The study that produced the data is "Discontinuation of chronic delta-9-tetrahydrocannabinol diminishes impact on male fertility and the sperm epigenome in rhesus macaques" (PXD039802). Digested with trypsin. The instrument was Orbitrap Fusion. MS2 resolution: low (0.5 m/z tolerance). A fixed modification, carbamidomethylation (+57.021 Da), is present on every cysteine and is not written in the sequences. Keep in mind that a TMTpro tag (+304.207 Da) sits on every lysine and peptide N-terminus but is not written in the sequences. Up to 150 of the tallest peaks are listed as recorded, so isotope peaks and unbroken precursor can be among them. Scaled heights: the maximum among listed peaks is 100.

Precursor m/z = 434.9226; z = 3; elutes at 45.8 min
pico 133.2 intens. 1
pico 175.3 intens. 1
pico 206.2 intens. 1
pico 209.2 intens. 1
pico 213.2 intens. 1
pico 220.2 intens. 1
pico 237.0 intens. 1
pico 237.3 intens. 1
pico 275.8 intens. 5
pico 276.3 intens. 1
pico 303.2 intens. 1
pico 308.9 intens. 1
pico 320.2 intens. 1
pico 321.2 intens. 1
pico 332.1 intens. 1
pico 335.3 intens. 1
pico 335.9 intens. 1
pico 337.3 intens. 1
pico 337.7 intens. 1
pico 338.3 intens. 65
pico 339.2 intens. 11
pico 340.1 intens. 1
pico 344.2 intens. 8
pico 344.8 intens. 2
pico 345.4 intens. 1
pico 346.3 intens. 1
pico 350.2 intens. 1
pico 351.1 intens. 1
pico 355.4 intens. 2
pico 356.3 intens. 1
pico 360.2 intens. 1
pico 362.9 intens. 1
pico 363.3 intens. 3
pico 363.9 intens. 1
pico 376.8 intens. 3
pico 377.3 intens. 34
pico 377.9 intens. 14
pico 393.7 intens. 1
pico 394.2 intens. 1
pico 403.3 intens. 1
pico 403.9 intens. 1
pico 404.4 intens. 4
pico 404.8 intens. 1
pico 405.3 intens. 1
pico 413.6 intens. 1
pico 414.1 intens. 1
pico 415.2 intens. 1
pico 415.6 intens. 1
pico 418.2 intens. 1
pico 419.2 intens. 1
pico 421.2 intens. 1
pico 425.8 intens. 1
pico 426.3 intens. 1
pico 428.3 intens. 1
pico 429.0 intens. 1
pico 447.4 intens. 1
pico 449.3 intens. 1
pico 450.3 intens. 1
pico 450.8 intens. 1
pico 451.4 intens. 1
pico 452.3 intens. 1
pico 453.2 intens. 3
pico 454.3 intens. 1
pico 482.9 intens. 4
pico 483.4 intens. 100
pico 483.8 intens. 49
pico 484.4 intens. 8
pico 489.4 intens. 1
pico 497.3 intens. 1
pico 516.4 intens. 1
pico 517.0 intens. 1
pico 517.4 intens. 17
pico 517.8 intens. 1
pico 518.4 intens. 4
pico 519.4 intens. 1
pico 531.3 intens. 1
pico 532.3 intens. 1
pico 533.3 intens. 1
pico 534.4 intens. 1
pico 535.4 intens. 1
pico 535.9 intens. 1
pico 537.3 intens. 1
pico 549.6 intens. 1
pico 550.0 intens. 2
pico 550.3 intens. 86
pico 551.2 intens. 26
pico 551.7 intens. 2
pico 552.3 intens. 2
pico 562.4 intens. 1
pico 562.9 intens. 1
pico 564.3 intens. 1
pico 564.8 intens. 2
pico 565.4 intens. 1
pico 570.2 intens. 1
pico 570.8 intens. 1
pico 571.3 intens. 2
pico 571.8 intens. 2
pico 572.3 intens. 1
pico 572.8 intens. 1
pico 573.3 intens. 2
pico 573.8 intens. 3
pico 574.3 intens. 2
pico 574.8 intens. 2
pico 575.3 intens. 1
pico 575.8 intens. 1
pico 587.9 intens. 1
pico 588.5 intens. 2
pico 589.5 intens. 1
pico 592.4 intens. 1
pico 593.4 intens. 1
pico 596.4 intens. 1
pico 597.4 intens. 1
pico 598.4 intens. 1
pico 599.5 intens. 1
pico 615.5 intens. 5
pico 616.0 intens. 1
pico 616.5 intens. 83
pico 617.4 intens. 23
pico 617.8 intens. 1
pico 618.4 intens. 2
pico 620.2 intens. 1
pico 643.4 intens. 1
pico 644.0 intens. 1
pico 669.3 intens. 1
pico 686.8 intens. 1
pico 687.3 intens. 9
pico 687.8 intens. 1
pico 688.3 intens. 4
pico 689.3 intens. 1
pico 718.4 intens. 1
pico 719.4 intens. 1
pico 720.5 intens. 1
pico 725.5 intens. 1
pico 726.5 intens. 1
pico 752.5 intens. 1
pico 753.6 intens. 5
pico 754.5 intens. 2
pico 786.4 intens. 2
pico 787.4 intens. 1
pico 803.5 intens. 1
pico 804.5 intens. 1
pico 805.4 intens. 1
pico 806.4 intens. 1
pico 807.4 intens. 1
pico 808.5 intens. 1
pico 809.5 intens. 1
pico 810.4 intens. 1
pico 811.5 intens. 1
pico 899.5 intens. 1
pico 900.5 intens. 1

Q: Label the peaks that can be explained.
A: 338.3 y2 +YR, 453.2 y3 +D, 550.3 y4 +P, 275.8 y4^2+, 687.3 y5 +H, 344.2 y5^2+, 404.4 b1 +V, 517.4 b2 +I, 616.5 b3 +V, 753.6 b4 +H, 377.3 b4^2+, 483.4 b6^2+ +PD, 454.3 y3 M+1, 551.2 y4 M+1, 617.4 b3 M+1, 754.5 b4 M+1

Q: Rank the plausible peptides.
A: VIVHPDYR
Confidence: confident
Other candidates: none found

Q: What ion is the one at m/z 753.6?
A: Ion: b4. m/z: 753.6. Corresponds to the first 4 residues (VIVH), charge 1+.

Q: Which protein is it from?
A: Complement C1r subcomponent-like protein (C1RL, H9EXP2), residues 322 to 329 (not unique: other genes encoding it, 1).

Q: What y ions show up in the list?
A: y2, y3, y4 and y5.